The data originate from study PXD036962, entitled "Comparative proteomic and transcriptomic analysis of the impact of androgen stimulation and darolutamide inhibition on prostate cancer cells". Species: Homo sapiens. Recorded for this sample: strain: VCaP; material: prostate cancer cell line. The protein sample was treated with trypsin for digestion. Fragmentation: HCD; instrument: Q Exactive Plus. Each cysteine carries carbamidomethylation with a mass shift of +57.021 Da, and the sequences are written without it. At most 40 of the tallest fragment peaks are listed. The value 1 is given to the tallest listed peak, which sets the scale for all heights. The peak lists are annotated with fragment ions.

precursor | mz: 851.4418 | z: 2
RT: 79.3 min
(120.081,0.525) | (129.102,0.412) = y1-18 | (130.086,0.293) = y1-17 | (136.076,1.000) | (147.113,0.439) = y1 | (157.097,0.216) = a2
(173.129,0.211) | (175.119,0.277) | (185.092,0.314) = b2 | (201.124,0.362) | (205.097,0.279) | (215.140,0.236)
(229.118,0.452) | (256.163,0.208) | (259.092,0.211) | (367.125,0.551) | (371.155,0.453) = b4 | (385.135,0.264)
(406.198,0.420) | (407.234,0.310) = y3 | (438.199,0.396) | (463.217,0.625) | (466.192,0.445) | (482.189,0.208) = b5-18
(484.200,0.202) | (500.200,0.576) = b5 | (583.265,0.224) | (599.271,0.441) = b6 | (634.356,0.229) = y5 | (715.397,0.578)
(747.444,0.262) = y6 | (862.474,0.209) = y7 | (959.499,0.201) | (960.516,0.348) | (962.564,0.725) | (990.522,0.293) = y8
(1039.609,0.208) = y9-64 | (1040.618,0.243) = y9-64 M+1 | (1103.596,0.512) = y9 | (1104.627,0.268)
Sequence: PSGEEVLQDIQVM(ox)LK (prob. 0.99)
Chemical formula: C73H124N18O26S; Theoretical neutral mass: 1700.8655 Da; Precursor mass error: +2.1 ppm; Matched intensity: 38%; Cleavages seen: 10 of 14; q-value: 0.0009; Taxon: Homo sapiens; Precursor neutral mass: 1700.869 Da; Order taken from the database: P1-S2, G3-E4, Q11-V12, M13-L14